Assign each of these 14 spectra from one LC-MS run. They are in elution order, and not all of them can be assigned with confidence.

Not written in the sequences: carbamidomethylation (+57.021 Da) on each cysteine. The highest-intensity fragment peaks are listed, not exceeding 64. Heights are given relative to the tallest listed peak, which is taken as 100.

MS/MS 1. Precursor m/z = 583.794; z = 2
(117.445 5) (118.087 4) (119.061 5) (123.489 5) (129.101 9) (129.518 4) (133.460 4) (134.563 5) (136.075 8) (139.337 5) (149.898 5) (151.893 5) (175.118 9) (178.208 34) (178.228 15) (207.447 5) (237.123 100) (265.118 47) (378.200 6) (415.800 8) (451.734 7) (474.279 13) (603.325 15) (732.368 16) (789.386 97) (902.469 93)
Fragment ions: 136.075 imm Y, 175.118 y1, 237.123 a2, 265.118 b2, 378.200 b3, 451.734 y7++, 474.279 y3, 603.325 y4, 732.368 y5, 789.386 y6, 902.469 y7
Candidate peptides: {"TYLGEEGK[+114.0429]R": "secure, 99%"}
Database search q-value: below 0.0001
Protein match: N-terminal Xaa-Pro-Lys N-methyltransferase 1 (NTMT1, Q9BV86)
Protein positions: 102-110
Species: Homo sapiens
Neutral mass: 1165.573 Da

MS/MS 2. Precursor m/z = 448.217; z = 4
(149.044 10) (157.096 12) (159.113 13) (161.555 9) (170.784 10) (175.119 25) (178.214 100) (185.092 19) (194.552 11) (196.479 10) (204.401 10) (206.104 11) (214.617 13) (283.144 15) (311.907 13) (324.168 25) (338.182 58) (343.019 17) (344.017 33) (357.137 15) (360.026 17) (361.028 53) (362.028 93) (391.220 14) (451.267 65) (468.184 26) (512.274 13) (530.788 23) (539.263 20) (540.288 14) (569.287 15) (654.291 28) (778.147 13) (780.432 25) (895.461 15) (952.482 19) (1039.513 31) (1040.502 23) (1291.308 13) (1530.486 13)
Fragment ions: 159.113 a2, 175.119 y1, 206.104 b4++, 324.168 b3, 338.182 y2, 451.267 y3, 468.184 internal HSQD, 539.263 b5, 654.291 b6, 780.432 y5, 895.461 y6, 952.482 y7, 1039.513 y8
Candidate peptides: {"SVHSQDPSGDSK[+114.0429]LYR": "secure, 99%"}
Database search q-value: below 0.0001
Protein match: Transcriptional regulator Kaiso (ZBTB33, Q86T24)
Protein positions: 571-585
Species: Homo sapiens
Neutral mass: 1788.839 Da

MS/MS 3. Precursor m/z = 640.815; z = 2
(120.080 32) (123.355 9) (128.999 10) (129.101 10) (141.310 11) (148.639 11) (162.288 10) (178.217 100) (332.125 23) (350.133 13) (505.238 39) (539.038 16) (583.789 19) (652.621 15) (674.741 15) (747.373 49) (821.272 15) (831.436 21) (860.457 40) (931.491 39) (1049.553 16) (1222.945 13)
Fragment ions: 120.080 imm F, 332.125 b3-H2O, 350.133 b3, 505.238 y4, 747.373 y5, 860.457 y6, 931.491 y7
Candidate peptides: {"DSFALK[+114.0429]SNER": "probable, 90%"}
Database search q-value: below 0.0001
Protein match: Kinesin-like protein KIF20A (KIF20A, O95235)
Protein positions: 103-112
Species: Homo sapiens
Neutral mass: 1279.615 Da

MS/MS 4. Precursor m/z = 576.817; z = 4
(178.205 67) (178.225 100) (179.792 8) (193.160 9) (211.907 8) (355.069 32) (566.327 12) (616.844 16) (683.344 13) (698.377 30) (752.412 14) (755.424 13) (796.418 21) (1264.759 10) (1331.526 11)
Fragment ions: 566.327 y9++, 616.844 y10++, 683.344 b6, 698.377 y11++, 796.418 b7
Candidate peptides: {"DVKPENLLYTSK[+114.0429]EKDAVLK": "uncertain, 55%", "DVKPENLLYTSKEK[+114.0429]DAVLK": "outside chance, 25%", "DVKPENLLYTSKEKDAVLK[+114.0429]": "outside chance, 5%"}
Protein match: MAP kinase-activated protein kinase 3 (MAPKAPK3, Q16644)
Protein positions: 166-184
Species: Homo sapiens
Neutral mass: 2303.239 Da

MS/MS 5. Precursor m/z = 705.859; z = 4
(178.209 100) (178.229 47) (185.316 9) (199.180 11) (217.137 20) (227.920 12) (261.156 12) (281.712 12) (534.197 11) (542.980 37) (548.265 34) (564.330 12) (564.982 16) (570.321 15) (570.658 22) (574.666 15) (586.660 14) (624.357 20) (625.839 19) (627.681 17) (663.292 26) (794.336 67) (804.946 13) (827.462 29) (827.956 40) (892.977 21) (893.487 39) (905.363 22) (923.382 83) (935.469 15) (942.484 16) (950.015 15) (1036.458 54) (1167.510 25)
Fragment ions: 261.156 y2, 548.265 y5, 663.292 y6, 794.336 y7, 827.462 b13++, 827.956 b13++ iso1, 892.977 b14++, 893.487 b14++ iso1, 905.363 y8-H2O, 923.382 y8, 942.484 b8, 1036.458 y9, 1167.510 y10
Candidate peptides: {"KLNVTEQEKIDK[+114.0429]LMIEMDGTENK": "uncertain, 45%", "KLNVTEQEK[+114.0429]IDKLMIEMDGTENK": "uncertain, 40%", "K[+114.0429]LNVTEQEKIDKLMIEMDGTENK": "outside chance, 5%"}
Protein match: Alpha-enolase (ENO1, P06733)
Protein positions: 81-103
Species: Homo sapiens
Neutral mass: 2819.407 Da

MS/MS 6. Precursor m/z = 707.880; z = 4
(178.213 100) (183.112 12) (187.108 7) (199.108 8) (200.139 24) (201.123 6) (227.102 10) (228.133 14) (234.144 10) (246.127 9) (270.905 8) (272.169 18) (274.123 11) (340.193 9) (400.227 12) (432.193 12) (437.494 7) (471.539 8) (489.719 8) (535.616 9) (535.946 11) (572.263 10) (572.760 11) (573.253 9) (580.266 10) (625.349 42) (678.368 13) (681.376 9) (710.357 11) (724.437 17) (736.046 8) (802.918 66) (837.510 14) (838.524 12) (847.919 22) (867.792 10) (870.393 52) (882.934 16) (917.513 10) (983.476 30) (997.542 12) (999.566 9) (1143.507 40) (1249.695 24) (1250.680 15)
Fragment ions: 200.139 a2, 228.133 b2, 234.144 y2, 535.616 y15+++, 535.946 y15+++ iso1, 625.349 y12++, 724.437 internal PK[+114.0429]LLSA, 802.918 y15++, 867.792 y23+++, 882.934 y16++, 1249.695 y12
Candidate peptides: {"QVPK[+114.0429]LLSALCPEEPPVHSSAQIVSK": "uncertain, 60%", "something unlisted": "uncertain, 40%"}
Neutral mass: 2827.491 Da
Apparently also in the isolation window: TGICICFYQPR [z=2] - 432.193 b4, 870.393 y6, 983.476 y7, 1143.507 y8

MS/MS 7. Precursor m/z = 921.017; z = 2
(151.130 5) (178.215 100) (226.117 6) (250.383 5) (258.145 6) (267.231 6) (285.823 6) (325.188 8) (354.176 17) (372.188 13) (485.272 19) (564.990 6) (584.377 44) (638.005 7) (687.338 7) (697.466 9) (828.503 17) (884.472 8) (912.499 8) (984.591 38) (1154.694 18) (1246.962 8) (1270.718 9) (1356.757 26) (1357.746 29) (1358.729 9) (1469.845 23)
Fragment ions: 226.117 internal PQ, 325.188 internal PQV, 354.176 b2-H2O, 372.188 b2, 485.272 b3, 584.377 y5, 687.338 b5, 697.466 y6, 828.503 y7, 912.499 precursor-NH3++, 984.591 y9, 1154.694 y11, 1356.757 y13, 1469.845 y14
Candidate peptides: {"EK[+114.0429]LSDGIGVMLPQVLK": "probable, 90%"}
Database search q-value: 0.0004
Protein match: DNA mismatch repair protein Msh6 (MSH6, P52701)
Protein positions: 645-660
Species: Homo sapiens
Neutral mass: 1840.019 Da

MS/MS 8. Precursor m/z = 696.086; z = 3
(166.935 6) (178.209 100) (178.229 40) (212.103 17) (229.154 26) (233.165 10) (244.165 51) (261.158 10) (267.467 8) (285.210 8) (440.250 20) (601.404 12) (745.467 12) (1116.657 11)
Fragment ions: 244.165 y2, 601.404 b5, 745.467 y7, 1116.657 y9
Candidate peptides: {"KLFLVQLQEK[+114.0429]ALFAVPK": "favoured, 80%", "K[+114.0429]LFLVQLQEKALFAVPK": "outside chance, 10%"}
Protein match: Cleavage and polyadenylation specificity factor subunit 5 (NUDT21, O43809)
Protein positions: 173-189
Species: Homo sapiens
Neutral mass: 2085.236 Da

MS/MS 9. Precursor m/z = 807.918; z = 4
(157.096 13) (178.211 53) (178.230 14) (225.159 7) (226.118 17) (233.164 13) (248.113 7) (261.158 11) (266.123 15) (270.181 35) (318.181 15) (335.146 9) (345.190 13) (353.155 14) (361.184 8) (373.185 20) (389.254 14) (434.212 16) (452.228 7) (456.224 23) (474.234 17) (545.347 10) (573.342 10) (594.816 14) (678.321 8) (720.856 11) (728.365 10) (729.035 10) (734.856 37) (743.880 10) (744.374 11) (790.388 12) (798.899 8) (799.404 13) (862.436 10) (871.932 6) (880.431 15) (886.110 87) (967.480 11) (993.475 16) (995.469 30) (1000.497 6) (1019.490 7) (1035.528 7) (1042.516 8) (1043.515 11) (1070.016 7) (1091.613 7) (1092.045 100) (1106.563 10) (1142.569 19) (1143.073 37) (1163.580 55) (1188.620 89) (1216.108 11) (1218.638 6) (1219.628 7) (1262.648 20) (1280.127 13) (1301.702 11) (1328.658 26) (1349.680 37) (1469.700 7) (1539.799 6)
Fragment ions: 157.096 b2, 226.118 internal PGA, 233.164 internal LF-CO, 261.158 internal LF, 270.181 b3, 318.181 internal LFG, 373.185 internal PGAF, 474.234 internal PGAFT, 573.342 b6, 594.816 y11++, 728.365 y19+++, 886.110 y24+++, 1043.515 y18++, 1092.045 y19++, 1142.569 y20++, 1143.073 y20++ iso1, 1188.620 y11, 1216.108 y21++, 1280.127 y23++, 1301.702 y12, 1328.658 y24++, 1349.680 b25++, 1539.799 y14
Candidate peptides: {"GVLFGVPGAFTPGCSK[+114.0429]THLPGFVEQAEALK": "probable, 90%"}
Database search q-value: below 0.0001
Protein match: Peroxiredoxin-5, mitochondrial (PRDX5, P30044)
Protein positions: 87-116
Species: Homo sapiens
Neutral mass: 3227.643 Da

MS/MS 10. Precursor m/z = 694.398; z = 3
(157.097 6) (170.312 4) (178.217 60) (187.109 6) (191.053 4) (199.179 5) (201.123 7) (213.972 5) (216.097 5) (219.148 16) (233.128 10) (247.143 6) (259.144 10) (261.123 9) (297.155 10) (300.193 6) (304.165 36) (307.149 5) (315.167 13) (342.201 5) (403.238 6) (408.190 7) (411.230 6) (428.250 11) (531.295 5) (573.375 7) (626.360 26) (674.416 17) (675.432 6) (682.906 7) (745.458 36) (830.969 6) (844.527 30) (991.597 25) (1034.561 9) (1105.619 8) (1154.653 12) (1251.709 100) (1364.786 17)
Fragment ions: 157.097 b2, 187.109 internal SV, 201.123 y2-NH3, 216.097 internal QS, 219.148 internal VF-CO, 233.128 internal PY-CO, 247.143 internal VF, 261.123 internal PY, 297.155 internal VQS-H2O, 300.193 internal SVL, 304.165 b3, 315.167 internal VQS, 403.238 b4, 408.190 internal PYF, 428.250 internal QSVL, 531.295 b5, 573.375 y4, 626.360 y10++, 674.416 y5, 682.906 y11++, 745.458 y6, 830.969 y14-H2O++, 844.527 y7, 991.597 y8, 1154.653 y9, 1251.709 y10, 1364.786 y11
Candidate peptides: {"GVFVQSVLPYFVATK[+114.0429]LAK": "probable, 95%"}
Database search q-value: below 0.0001
Protein match: Very-long-chain 3-oxoacyl-CoA reductase (HSD17B12, Q53GQ0)
Protein positions: 224-241
Species: Homo sapiens
Neutral mass: 2080.172 Da

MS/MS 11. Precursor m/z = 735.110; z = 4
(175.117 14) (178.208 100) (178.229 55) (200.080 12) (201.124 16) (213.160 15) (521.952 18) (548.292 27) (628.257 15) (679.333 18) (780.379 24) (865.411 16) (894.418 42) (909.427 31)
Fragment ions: 175.117 y1, 548.292 y4, 679.333 y5, 780.379 y6, 865.411 y14++, 894.418 y7, 909.427 b16++
Candidate peptides: {"NFSFLTKGANQHNM[+15.9949]PNLINTMMELR": "probable, 90%"}
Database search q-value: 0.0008
Protein match: Chromodomain-helicase-DNA-binding protein 6 (CHD6, Q8TD26)
Protein positions: 718-742
Species: Homo sapiens
Neutral mass: 2936.411 Da

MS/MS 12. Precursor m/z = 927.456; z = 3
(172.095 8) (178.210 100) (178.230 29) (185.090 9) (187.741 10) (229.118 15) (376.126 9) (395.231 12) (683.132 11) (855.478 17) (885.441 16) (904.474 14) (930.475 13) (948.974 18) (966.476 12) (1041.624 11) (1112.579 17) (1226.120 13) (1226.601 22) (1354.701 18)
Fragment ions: 229.118 b2, 395.231 y3, 855.478 y6, 1112.579 y8, 1226.120 y20++, 1354.701 y10
Candidate peptides: {"IDTPSLEEPSDLEELEQFAK[+114.0429]TFK": "probable, 90%"}
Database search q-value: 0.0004
Protein match: POU domain, class 2, transcription factor 1 (POU2F1, P14859)
Protein positions: 274-296
Species: Homo sapiens
Neutral mass: 2779.346 Da

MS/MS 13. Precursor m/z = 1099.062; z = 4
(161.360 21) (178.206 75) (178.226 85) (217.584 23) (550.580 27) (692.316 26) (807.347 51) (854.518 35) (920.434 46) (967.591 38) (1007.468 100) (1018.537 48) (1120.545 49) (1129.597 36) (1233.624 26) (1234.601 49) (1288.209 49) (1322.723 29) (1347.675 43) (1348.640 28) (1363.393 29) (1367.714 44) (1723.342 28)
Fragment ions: 692.316 y6, 807.347 y7, 854.518 b8, 920.434 y8, 967.591 b9, 1007.468 y9, 1120.545 y10, 1129.597 b30+++, 1234.601 y11, 1288.209 b23++, 1347.675 y12
Candidate peptides: {"K[+114.0429]LSLLGGALPM[+15.9949]FELVELQPSHLACPDVLNLSLDSSDVER": "probable, 90%"}
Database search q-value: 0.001
Protein match: Cysteine protease ATG4B (ATG4B, Q9Y4P1)
Protein positions: 338-376
Species: Homo sapiens
Neutral mass: 4392.219 Da

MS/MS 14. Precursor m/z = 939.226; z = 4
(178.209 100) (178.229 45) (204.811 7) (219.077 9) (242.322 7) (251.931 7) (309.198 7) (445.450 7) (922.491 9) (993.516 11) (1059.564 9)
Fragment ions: 219.077 b2, 922.491 y7, 993.516 y8
Candidate peptides: {"M[+15.9949]ASCLEVLDLFLNQPHMVLSSFVLAEK[+114.0429]AAAYR": "uncertain, 45%", "MASCLEVLDLFLNQPHM[+15.9949]VLSSFVLAEK[+114.0429]AAAYR": "outside chance, 15%", "something unlisted": "uncertain, 40%"}
Neutral mass: 3752.875 Da

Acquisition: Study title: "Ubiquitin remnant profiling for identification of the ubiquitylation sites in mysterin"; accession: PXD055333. Sample from Homo sapiens. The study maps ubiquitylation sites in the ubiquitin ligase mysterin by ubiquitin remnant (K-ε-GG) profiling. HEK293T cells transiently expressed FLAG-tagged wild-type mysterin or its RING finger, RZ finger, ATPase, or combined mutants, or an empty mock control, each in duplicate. Sample details: strain: HEK293T; material: cells; genotype: mysterin RING finger mutant (H4014N) overexpression; extract: K-ε-GG ubiquitin remnant peptide enrichment. For digestion, trypsin was used. Measured on Orbitrap Fusion Lumos (HCD).